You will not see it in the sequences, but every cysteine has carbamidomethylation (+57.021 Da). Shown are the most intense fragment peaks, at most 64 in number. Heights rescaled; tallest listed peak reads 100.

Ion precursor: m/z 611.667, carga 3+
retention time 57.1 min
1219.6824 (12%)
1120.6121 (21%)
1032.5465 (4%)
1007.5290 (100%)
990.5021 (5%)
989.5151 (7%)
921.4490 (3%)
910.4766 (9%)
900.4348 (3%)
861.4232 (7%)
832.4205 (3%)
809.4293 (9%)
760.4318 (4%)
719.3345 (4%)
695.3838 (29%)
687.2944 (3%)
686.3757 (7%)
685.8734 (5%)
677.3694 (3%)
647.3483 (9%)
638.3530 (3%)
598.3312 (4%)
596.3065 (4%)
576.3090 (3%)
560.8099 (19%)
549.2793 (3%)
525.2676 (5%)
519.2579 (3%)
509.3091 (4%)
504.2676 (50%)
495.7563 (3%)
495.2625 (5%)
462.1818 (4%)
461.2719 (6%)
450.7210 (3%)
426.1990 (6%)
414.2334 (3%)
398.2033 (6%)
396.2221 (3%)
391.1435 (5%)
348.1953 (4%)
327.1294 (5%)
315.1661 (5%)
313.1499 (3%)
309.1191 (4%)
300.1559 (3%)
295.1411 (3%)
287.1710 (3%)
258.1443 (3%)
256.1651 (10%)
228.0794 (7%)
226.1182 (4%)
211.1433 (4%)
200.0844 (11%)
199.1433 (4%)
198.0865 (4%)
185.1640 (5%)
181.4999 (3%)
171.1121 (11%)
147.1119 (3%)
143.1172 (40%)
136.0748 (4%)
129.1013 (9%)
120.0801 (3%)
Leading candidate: GLEGTGVVLPTNPHSNLK
Reliability: 99%
Monoisotopic mass: 1831.9792 Da
Protein: Thioredoxin domain-containing protein (KIW84_031585, A0A9D4XQW7)
Position in protein: 25-42
Species: Pisum sativum
Ions assigned: y1-H2O = 129.1013; a2 = 143.1172; y1 = 147.1119; b2 = 171.1121; internal VV = 199.1433; internal LP = 211.1433; internal GVV = 256.1651; internal TGV = 258.1443; internal PTN-H2O = 295.1411; b3 = 300.1559; internal PTN = 313.1499; internal SNL = 315.1661; y6^2+ = 348.1953; y4 = 461.2719; y9-H2O^2+ = 495.2625; y9-NH3^2+ = 495.7563; y9^2+ = 504.2676; internal PHSNL = 549.2793; y10^2+ = 560.8099; b7-H2O = 596.3065; y5 = 598.3312; y6-H2O = 677.3694; y6 = 695.3838; y7 = 809.4293; y8 = 910.4766; y9-H2O = 989.5151; y9-NH3 = 990.5021; y9 = 1007.5290; y10 = 1120.6121; y11 = 1219.6824

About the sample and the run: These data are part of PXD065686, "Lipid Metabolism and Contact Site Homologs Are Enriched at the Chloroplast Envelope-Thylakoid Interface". Biological source: Lathyrus oleraceus. Experimental condition: material: chloroplast membrane fraction; extract: sucrose gradient membrane fraction, in-gel tryptic digest. The digestion used trypsin. Spectra from Orbitrap Eclipse.